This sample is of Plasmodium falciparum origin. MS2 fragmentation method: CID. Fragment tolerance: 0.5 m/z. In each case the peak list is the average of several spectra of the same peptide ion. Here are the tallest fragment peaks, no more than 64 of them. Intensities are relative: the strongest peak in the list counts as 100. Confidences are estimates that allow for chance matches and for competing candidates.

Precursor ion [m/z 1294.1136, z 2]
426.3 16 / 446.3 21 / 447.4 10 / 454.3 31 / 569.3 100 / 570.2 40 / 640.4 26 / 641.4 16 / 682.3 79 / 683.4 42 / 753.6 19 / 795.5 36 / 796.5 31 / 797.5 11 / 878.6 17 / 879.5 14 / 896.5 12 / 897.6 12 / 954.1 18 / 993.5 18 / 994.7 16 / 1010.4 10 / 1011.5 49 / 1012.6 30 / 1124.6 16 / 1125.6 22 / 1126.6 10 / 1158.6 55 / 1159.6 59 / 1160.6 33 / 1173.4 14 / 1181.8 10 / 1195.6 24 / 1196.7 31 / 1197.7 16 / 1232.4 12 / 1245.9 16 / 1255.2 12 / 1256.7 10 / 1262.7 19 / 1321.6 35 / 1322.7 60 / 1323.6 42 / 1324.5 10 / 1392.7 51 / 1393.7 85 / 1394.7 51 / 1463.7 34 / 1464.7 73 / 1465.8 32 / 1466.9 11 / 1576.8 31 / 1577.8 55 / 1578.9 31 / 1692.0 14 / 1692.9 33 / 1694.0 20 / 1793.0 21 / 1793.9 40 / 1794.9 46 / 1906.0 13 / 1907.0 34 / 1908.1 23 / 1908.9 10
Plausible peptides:
#1 Q[Gln->pyro-Glu]DQVDILTDLAAYFEEIGHPDSK (confidence 0.99)
Modified residues: cyclisation to pyroglutamate on Q1 | Monoisotopic mass: 2586.2126 Da | Cleavages seen: 13 of 22 | Order not shown by the fragments: Q1-V4, F14-E16, G18-H19, P20-K23
Assignments:
446.3,y4
640.4,y6
753.6,y7
1158.6,y10
1321.6,y11
1392.7,y12
1463.7,y13
1576.8,y14
1793.0,y16
1906.0,y17
454.3,b4
569.3,b5
682.3,b6
795.5,b7
896.5,b8
1124.6,b10
1195.6,b11
878.6,b8-18
426.3,a4
993.5,b9-18 or y9-18
1011.5,y9 or b9
570.2,b5+i
683.4,b6+i